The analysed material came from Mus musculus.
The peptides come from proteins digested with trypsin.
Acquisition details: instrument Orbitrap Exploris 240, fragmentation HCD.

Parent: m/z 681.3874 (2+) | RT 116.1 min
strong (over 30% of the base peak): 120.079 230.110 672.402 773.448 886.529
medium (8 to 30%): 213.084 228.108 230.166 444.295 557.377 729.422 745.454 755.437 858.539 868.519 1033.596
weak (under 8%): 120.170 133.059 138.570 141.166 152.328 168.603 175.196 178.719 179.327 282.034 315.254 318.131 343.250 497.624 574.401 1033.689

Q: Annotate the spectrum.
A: 133.059 -> y1+ | 230.110 -> y2+ | 343.250 -> b1+ | 444.295 -> b2+ | 557.377 -> b3+ | 672.402 -> b4+ | 773.448 -> b5+ | 886.529 -> b6+ | 1033.596 -> b7+ | 213.084 -> y2-NH3+ | 755.437 -> b5-H2O+ | 868.519 -> b6-H2O+ | 315.254 -> a1+ | 745.454 -> a5+ | 858.539 -> a6+ | 120.079 -> F immonium | 230.166 -> intact tag

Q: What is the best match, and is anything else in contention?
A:
1. [+229.1629]-LTLDTIFVPN, 99%

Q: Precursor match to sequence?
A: m/z (calc) = 681.3975; error = -14.9 ppm.

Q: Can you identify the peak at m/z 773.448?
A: Ion: b5+. m/z: 773.448. Corresponds to the first 5 residues (LTLDT), charge 1+.

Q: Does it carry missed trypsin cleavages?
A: No missed sites.

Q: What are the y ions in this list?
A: y1 and y2.